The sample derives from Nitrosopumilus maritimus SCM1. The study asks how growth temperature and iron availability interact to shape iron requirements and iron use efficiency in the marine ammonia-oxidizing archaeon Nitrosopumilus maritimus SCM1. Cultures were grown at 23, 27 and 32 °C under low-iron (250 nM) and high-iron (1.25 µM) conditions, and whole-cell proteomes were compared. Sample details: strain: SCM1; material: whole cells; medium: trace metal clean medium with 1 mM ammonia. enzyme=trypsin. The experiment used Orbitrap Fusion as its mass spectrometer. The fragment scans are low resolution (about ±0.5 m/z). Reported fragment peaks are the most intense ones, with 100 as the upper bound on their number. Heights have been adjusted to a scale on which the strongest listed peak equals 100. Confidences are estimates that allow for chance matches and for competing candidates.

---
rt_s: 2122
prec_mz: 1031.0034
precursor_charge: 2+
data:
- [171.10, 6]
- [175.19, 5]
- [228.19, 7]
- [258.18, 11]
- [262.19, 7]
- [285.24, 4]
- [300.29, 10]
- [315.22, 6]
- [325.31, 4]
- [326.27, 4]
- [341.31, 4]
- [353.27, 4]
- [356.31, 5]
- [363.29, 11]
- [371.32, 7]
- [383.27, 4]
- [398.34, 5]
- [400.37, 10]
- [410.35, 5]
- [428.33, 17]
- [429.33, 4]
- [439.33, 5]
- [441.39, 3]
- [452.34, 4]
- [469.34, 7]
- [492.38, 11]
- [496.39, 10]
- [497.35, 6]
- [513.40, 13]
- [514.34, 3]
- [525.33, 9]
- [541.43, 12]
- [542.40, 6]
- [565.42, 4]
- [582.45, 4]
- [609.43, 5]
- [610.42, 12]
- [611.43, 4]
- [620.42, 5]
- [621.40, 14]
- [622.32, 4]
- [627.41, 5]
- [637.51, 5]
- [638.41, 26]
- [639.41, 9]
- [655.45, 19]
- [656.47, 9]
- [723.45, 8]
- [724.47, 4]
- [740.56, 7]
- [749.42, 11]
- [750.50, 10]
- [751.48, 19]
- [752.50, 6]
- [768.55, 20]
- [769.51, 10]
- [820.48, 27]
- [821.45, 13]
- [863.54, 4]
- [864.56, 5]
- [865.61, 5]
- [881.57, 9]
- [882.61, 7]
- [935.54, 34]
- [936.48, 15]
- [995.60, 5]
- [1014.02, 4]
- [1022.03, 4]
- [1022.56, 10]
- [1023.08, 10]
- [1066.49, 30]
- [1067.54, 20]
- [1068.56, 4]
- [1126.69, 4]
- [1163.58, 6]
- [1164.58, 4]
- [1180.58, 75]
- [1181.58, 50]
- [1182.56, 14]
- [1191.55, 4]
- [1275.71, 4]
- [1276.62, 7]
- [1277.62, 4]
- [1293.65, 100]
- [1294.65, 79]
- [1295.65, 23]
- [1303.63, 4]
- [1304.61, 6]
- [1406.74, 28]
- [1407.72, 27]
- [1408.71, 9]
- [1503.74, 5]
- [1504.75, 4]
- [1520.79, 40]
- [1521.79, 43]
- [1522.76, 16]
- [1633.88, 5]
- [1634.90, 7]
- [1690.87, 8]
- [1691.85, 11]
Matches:
1) IGEAGLNILNMDAQEETSR (high)
Mods: none
Theoretical neutral mass: 2059.9844 Da
Error: +3.8 ppm
Bonds covered: 17 of 18
Protein match: Aspartate/glutamate/uridylate kinase (Nmar_0193, A9A1W8)
Neutral mass: 2059.992 Da
Stretches of unproven order: I1-G2
Ion assignments:
  171.10 b2
  175.19 y1
  262.19 y2
  300.29 b3
  353.27 b4-H2O
  363.29 y3
  371.32 b4
  400.37 a5
  410.35 b5-H2O
  428.33 b5
  429.33 b5 iso1
  492.38 y4
  513.40 a6
  541.43 b6
  621.40 y5
  622.32 y5 iso1
  627.41 a7
  637.51 b7-H2O
  638.41 b7-NH3
  639.41 b7-NH3 iso1
  655.45 b7
  656.47 b7 iso1
  740.56 a8
  749.42 y6
  751.48 b8-NH3
  752.50 b8-NH3 iso1
  768.55 b8
  769.51 b8 iso1
  820.48 y7
  821.45 y7 iso1
  863.54 b9-H2O
  864.56 b9-NH3
  881.57 b9
  935.54 y8
  936.48 y8 iso1
  995.60 b10
  1066.49 y9
  1067.54 y9 iso1
  1126.69 b11
  1163.58 y10-NH3
  1164.58 y10-NH3 iso1
  1180.58 y10
  1181.58 y10 iso1
  1275.71 y11-H2O
  1276.62 y11-NH3
  1277.62 y11-NH3 iso1
  1293.65 y11
  1294.65 y11 iso1
  1406.74 y12
  1407.72 y12 iso1
  1503.74 y13-NH3
  1504.75 y13-NH3 iso1
  1520.79 y13
  1521.79 y13 iso1
  1633.88 y14
  1690.87 y15